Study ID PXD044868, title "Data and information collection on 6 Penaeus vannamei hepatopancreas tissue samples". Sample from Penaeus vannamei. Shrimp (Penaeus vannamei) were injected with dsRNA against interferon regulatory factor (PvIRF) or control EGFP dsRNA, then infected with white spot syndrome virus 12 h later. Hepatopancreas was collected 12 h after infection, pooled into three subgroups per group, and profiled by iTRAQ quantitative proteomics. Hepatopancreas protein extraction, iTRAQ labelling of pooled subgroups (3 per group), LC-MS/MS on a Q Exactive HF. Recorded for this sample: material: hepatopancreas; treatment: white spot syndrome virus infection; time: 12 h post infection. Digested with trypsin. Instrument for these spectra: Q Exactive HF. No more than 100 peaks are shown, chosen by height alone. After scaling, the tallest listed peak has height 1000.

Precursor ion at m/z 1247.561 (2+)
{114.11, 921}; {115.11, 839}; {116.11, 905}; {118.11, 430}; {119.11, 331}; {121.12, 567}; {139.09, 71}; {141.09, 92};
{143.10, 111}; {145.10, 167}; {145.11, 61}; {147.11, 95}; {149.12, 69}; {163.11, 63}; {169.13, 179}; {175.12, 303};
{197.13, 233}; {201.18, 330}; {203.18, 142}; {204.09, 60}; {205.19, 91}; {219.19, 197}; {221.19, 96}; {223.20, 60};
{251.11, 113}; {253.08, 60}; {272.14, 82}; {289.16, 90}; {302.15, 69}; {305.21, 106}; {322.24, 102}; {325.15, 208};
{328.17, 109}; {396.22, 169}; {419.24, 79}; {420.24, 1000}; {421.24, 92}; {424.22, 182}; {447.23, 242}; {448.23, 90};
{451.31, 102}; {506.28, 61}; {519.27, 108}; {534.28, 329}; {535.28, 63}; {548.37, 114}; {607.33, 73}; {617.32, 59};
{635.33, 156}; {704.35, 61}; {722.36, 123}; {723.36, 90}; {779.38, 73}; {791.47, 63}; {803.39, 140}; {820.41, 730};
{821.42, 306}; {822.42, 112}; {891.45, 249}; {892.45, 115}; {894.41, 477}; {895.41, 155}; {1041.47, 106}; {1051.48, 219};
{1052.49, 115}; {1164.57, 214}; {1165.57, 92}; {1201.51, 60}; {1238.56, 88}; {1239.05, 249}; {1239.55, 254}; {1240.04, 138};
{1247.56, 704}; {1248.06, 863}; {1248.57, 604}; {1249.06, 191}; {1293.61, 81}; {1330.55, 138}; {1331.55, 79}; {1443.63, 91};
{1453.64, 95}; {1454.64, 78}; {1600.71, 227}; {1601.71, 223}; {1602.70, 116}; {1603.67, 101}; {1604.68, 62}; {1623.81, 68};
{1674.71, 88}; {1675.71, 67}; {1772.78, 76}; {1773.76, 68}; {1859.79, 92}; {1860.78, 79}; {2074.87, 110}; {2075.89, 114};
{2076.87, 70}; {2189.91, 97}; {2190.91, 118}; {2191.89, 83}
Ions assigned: y1 +R 175.12, y2 +N 289.16, y4 +VM 519.27, y7 +PGF 820.41, y8 +A 891.45, y9 +C[+57.0215] 1051.48, y10 +L 1164.57, y11 +E 1293.61, y12 +C[+57.0215] 1453.64, y13 +F 1600.71, y15 +GD 1772.78, y16 +S 1859.79, y18 +NT 2074.87, b1 +[+304.2054]-D 420.24, b2 +N 534.28, b3 +T 635.33, b4 +S 722.36, b5 +G 779.38, b6 +D 894.41, b7 +F 1041.47, b8 +C[+57.0215] 1201.51, b9 +E 1330.55, b10 +L 1443.63, b11 +C[+57.0215] 1603.67, b12 +A 1674.71, y2-NH3 272.14, y7-NH3 803.39, b3-H2O 617.32, b4-H2O 704.35, a2 506.28, a3 607.33, precursor-H2O(2+) 1238.56, precursor-NH3(2+) 1239.05, precursor(2+) 1247.56, internal PGF 302.15, reporter 114.11, reporter 115.11, reporter 116.11, reporter 118.11, reporter 119.11, reporter 121.12, b1 iso1 421.24, b2 iso1 535.28, b4 iso1 723.36, y7 iso1 821.42, y7 iso2 822.42, y8 iso1 892.45, b6 iso1 895.41, y9 iso1 1052.49, y10 iso1 1165.57, precursor-NH3(2+) iso1 1239.55, precursor-NH3(2+) iso2 1240.04, precursor(2+) iso1 1248.06, precursor(2+) iso2 1248.57, precursor(2+) iso3 1249.06, b9 iso1 1331.55, y12 iso1 1454.64, y13 iso1 1601.71, y13 iso2 1602.70, b11 iso1 1604.68, b12 iso1 1675.71, y16 iso1 1860.78, y18 iso1 2075.89
Likeliest peptide: [+304.2054]-DNTSGDFC[+57.0215]ELC[+57.0215]APGFVMNR
Reliability: firm, 99%
Modified residues: an iTRAQ 8-plex tag on the N-terminus, carbamidomethylation on C8 and carbamidomethylation on C11; Molecular formula: C97[13C]7H160N29[15N]O35S3; Theoretical neutral mass: 2493.1030 Da; Cleavages seen: 15 of 18; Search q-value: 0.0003; Measured neutral mass: 2493.107 Da